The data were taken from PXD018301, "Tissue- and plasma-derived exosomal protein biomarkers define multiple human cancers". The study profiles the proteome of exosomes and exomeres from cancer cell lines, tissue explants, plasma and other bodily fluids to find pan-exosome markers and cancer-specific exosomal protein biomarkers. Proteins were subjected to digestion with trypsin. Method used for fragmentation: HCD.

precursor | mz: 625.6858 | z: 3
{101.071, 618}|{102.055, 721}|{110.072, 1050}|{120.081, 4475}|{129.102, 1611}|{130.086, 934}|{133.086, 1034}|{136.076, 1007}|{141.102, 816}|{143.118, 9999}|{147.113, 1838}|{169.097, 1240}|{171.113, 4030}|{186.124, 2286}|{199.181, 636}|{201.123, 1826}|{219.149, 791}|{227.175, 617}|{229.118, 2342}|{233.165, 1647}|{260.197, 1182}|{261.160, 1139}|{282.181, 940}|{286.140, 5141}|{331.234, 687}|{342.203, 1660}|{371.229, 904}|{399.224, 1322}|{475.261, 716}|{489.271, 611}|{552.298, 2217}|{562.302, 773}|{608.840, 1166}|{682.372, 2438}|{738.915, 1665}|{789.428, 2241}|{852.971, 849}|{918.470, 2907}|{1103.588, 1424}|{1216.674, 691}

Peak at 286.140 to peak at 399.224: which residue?
gap=113.084; residue=leucine or isoleucine (L/I); residue mass=113.084

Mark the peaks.
147.113 -> y1 +K | 260.197 -> y2 +L | 331.234 -> y3 +A | 562.302 -> y5 +C[+57.0215]A | 789.428 -> y8 +GGL | 918.470 -> y9 +E | 1103.588 -> y10 +K[+57.0215] | 552.298 -> y10 2+ | 1216.674 -> y11 +L | 608.840 -> y11 2+ | 682.372 -> y12 2+ +F | 738.915 -> y13 2+ +L | 852.971 -> y15 2+ +DL | 171.113 -> b2 +GL | 286.140 -> b3 +D | 399.224 -> b4 +L | 129.102 -> y1-H2O | 130.086 -> y1-NH3 | 143.118 -> a2 | 371.229 -> a4 | 199.181 -> internal LL-CO | 201.123 -> internal LD-CO | 227.175 -> internal LL | 229.118 -> internal LD | 233.165 -> internal LF-CO | 261.160 -> internal LF | 342.203 -> internal LDL | 489.271 -> internal DLLF | 102.055 -> immonium E | 120.081 -> immonium F

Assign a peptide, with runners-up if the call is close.
GLDLLFLK[+57.0215]EGGLC[+57.0215]AALK
Certainty: highly likely